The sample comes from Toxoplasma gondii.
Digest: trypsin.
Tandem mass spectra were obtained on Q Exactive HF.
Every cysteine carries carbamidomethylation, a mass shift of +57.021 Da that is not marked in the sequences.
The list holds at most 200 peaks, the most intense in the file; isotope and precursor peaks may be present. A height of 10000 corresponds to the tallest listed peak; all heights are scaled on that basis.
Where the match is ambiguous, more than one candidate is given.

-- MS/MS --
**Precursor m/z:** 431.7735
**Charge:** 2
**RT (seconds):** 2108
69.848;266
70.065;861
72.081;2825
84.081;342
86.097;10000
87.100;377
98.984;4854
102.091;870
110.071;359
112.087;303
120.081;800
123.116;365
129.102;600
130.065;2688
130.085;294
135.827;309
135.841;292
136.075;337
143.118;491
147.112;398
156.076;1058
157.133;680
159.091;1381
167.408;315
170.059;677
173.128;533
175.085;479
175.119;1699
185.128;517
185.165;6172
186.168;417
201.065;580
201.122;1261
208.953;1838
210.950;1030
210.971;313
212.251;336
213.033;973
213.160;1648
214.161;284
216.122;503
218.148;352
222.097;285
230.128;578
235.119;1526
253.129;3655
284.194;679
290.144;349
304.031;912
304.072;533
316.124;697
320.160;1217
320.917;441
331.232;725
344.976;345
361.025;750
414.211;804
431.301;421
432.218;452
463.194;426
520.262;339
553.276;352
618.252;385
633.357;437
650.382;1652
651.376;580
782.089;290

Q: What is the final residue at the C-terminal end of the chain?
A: Lysine, K.

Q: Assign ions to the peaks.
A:
147.11: y1 +K
218.15: y2 +A
331.23: y3 +L
650.38: y6 +GYV
213.16: b2 +IV
129.10: y1-18
130.09: y1-17
201.12: y2-17
633.36: y6-17
185.17: a2
284.19: internal VLA
320.16: internal VGY
72.08: imm(V)
84.08: imm(K-17)
86.10: imm(L/I)
136.08: imm(Y)
87.10: imm(L/I) iso1
186.17: a2 iso1
214.16: b2 iso1

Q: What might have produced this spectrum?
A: IVGYVLAK 0.85

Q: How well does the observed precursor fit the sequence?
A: The theoretical value, m/z 431.7735, yields a relative error of +0.1 ppm.

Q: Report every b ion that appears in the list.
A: b2.

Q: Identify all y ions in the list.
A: y1, y2, y3 and y6.

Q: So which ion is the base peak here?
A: That's imm(L/I) at m/z 86.097, in other words the immonium ion of leucine or isoleucine.